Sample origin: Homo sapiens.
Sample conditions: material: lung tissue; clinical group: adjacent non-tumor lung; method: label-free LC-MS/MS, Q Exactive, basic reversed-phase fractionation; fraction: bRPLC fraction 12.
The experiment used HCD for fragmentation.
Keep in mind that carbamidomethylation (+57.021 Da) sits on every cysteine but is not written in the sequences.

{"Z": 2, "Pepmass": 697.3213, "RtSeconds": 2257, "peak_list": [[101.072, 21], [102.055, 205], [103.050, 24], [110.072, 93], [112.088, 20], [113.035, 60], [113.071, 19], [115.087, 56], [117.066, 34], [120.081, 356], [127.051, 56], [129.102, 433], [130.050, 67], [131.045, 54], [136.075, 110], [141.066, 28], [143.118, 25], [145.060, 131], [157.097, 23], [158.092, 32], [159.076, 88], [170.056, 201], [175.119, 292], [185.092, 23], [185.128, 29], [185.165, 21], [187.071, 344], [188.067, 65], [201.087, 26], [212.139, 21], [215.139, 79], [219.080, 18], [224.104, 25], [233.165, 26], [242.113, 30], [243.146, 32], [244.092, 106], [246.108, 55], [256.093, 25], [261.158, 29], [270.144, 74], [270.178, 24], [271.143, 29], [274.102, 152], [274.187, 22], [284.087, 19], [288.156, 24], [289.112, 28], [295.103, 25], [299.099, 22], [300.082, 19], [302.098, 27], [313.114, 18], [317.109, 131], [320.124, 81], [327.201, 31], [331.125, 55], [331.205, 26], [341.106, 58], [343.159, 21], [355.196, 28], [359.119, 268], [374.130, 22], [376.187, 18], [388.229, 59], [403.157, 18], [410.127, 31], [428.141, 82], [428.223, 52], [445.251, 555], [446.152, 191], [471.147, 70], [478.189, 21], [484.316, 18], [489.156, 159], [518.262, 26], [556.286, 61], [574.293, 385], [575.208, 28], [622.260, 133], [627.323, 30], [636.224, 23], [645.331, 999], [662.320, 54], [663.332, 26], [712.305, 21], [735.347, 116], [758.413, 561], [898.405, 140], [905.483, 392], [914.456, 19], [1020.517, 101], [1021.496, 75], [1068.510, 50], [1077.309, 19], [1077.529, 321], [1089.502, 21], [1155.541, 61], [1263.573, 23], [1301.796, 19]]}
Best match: [Carbamyl]-SGEGDFLAEGGGVR
Assignment confidence: 99%
Molecular formula: C57H88N18O23 | Monoisotopic mass: 1392.6270 Da | Explained intensity: 71% | Backbone bonds with an ion: 13 of 13 | Taxon: Homo sapiens | Neutral mass: 1392.628 Da
Assigned peaks: 102.055 (immonium E); 103.050 (a1); 112.088 (immonium R-NH3); 120.081 (immonium F); 129.102 (GV-CO internal); 131.045 (b1); 157.097 (GV internal); 158.092 (y1-NH3); 159.076 (GE-CO internal); 170.056 (b2-H2O); 175.119 (y1); 185.128 (LA internal); 187.071 (GE internal); 188.067 (b2); 201.087 (AE internal); 233.165 (FL-CO internal); 244.092 (GEG internal); 261.158 (FL internal); 274.187 (y2); 284.087 (EGD-H2O internal); 289.112 (a3); 299.099 (b3-H2O); 302.098 (EGD internal); 317.109 (b3); 320.124 (GDF internal); 331.205 (y3); 359.119 (GEGD internal); 374.130 (b4); 376.187 (DFL internal); 388.229 (y4); 428.223 (y5-NH3); 445.251 (y5); 471.147 (b5-H2O); 489.156 (b5); 556.286 (y6-H2O); 574.293 (y6); 627.323 (y7-H2O); 636.224 (b6); 645.331 (y7); 758.413 (y8); 905.483 (y9); 1020.517 (y10); 1077.529 (y11)